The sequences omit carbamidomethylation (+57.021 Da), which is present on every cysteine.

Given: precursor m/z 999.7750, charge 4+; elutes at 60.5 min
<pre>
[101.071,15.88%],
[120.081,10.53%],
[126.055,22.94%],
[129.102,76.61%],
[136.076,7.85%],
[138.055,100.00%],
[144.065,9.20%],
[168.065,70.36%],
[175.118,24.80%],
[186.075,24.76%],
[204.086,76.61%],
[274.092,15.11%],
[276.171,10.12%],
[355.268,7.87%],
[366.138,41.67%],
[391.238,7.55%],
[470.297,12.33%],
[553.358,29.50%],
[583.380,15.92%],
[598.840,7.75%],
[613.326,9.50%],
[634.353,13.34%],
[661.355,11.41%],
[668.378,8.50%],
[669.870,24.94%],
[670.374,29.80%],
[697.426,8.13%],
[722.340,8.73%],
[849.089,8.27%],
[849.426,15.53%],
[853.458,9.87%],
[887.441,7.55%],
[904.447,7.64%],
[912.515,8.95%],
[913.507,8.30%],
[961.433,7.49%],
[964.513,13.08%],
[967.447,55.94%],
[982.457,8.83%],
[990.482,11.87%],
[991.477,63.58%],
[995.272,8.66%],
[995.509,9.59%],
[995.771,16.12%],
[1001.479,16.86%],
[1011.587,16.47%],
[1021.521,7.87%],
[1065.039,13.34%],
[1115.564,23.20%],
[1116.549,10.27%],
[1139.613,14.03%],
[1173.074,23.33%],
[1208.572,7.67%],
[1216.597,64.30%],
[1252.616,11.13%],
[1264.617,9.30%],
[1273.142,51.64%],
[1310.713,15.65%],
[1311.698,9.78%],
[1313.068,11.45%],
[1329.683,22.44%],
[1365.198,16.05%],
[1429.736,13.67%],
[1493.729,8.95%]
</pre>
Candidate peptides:
1) KILDINSQVQQALLSDTSNPAYREDIEASKDHLKR, 99%
Modified residues: none | Error: -0.1 ppm | Matched intensity: 41% | Organism: Homo sapiens | Stretches of unproven order: K1-L3, S7-Q8, P20-E24, I26-K30, H32-K34
Assignments: imm(Q) = 101.071 | imm(Y) = 136.076 | y1 = 175.118 | b3 = 355.268 | b4 = 470.297 | y4 = 553.358 | b5 = 583.380 | y10^2+ = 598.840 | b11^2+ = 634.353 | b12-NH3^2+ = 661.355 | y5 = 668.378 | b12^2+ = 669.870 | b12^2+ iso1 = 670.374 | b6 = 697.426 | y22^3+ = 849.089 | y22^3+ iso1 = 849.426 | b8 = 912.515 | y16^2+ = 964.513 | parent-H2O^4+ = 995.272 | parent-NH3^4+ = 995.509 | b9 = 1011.587 | y17^2+ = 1021.521 | y18^2+ = 1065.039 | y19^2+ = 1115.564 | y20^2+ = 1173.074 | y21^2+ = 1216.597 | y22-NH3^2+ = 1264.617 | y22^2+ = 1273.142 | y11 = 1311.698 | y23^2+ = 1329.683 | y24^2+ = 1365.198

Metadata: Sample species: Homo sapiens. Recorded for this sample: material: ejaculated spermatozoa. Digestion was done with trypsin. Fragmentation used: HCD.